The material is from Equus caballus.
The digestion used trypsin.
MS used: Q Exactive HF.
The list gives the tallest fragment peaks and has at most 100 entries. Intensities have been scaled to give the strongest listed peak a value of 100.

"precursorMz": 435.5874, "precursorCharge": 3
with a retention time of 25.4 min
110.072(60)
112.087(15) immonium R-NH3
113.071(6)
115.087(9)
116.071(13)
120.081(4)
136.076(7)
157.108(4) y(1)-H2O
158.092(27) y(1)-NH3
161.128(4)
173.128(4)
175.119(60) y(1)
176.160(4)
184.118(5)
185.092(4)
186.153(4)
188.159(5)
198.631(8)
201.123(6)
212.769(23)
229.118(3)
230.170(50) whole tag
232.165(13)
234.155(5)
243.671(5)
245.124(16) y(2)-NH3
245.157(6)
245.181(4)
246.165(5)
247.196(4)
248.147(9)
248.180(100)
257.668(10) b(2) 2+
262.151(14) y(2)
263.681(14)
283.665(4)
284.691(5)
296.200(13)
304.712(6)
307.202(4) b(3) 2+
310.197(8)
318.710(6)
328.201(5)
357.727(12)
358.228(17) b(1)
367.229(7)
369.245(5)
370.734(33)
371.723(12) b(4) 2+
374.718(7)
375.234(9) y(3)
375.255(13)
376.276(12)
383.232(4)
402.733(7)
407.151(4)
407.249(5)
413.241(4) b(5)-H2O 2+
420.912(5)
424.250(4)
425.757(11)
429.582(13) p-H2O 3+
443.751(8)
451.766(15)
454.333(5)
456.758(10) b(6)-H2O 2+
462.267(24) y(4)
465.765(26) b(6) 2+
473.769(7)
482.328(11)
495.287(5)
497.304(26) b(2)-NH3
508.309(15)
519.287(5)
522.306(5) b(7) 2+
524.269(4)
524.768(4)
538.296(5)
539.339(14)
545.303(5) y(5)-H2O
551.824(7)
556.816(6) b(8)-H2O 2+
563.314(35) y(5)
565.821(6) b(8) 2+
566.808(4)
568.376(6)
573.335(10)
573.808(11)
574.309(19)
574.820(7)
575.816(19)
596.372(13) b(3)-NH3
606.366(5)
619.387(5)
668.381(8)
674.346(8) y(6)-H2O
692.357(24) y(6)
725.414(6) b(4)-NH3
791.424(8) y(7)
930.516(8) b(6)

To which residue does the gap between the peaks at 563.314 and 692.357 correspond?
Difference 129.043, in line with glutamate (E) (residue mass 129.043).

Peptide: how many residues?
9 residues long.

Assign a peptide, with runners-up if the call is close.
(+229.16)-QRVETSISR (secure, 99%)